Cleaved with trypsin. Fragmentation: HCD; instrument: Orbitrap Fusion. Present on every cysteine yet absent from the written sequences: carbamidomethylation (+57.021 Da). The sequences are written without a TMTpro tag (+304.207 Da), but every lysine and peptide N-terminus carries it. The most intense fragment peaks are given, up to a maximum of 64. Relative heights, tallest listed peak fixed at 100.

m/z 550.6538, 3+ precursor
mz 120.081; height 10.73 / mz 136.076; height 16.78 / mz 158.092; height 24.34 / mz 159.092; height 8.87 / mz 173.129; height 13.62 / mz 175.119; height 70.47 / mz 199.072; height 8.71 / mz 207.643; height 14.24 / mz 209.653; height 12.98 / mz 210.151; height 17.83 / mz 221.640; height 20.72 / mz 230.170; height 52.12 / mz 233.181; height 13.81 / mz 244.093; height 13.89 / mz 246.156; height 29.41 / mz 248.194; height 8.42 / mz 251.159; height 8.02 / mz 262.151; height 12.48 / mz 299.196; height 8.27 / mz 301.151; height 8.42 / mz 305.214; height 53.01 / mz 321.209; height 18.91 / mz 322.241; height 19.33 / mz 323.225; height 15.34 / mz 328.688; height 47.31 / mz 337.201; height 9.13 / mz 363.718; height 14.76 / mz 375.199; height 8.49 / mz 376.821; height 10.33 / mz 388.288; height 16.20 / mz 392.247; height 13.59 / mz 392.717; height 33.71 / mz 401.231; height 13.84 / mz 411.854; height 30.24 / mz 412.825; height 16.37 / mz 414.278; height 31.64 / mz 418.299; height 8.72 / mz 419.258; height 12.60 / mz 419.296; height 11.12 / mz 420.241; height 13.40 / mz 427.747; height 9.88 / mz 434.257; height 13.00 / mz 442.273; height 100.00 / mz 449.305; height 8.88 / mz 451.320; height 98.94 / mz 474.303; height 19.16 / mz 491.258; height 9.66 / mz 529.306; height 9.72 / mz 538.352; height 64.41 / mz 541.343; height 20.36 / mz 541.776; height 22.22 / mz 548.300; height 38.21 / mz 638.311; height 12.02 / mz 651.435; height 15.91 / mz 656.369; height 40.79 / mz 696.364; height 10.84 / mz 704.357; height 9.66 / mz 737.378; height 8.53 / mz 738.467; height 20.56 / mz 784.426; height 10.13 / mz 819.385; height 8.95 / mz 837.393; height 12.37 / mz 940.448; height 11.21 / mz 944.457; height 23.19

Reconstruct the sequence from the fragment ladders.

Neutral precursor mass: 1648.940 Da, from m/z 550.6538 at charge 3+.

Here is the y series, read from the C-terminus and starting from water plus a proton (19.018):
y1 451.320: +432.302 = K(+304.21)
y2 538.352: +87.032 = S
y3 651.435: +113.083 = L/I
y4 738.467: +87.032 = S
From the final y ion to the whole peptide (MH+): 911.48 = a gap of unknown composition

b series (read from the N-terminus; start 1.007, a proton):
b1 442.273: +441.266 = H with the terminal +304.21
b2 541.343: +99.070 = V
b3 656.369: +115.026 = D
b4 784.426: +128.057 = Q

Given the precursor mass, the b ion at 784.426 and the y ion at 738.467 break bonds that are 128.06 apart: Q

matched_peptide = HVDQQSISK; calculated_mass = 1648.939 Da. Caveat: nothing in these steps tells L from I.

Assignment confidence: very strong, 99%
Labelled peaks:
451.320,y1
538.352,y2
651.435,y3
738.467,y4
442.273,b1
221.640,b1++
541.343,b2
656.369,b3
328.688,b3++
784.426,b4
392.717,b4++
491.258,b6-H2O++
414.278,a1
244.093,internal DQ
305.214,tag ion